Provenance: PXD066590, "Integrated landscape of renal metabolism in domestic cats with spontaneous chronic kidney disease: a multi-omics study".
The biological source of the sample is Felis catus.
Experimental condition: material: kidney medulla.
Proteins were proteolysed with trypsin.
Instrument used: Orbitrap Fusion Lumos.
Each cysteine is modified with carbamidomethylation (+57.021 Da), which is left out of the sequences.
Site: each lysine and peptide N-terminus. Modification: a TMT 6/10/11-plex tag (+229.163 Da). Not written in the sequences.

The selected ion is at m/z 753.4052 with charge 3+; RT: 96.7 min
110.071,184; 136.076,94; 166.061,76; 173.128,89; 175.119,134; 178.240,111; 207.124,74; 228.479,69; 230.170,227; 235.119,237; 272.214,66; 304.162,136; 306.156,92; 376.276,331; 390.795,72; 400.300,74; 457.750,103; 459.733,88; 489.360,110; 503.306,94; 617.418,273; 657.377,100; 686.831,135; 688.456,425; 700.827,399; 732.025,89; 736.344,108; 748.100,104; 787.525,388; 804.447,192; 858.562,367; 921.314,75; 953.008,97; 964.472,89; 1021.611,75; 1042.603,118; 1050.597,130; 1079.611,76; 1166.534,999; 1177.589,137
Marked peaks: 110.071 = immonium H; 207.124 = internal PH-CO; 230.170 = cleaved tag; 235.119 = internal PH; 306.156 = internal PHA; 376.276 = y1; 489.360 = y2; 617.418 = y4; 657.377 = b4; 688.456 = y5; 700.827 = b10++; 736.344 = b11++; 787.525 = y6; 804.447 = b5; 858.562 = y7; 964.472 = b6; 1166.534 = b8
Top hit: GLQEFCSDPHAVAGALK (prob. 0.99)
Modified residues: only the fixed ones; Molecular formula: C94[13C]8H162N24[15N]2O29S; Monoisotopic mass: 2257.1931 Da; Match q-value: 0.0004; From protein: SH3 domain binding protein 1 (SH3BP1, A0ABI8A0Z6); Location: 333-349; Species: Felis catus; Residues the ladder does not order: G1-E4, S7-D8, P9-H10, G14-A15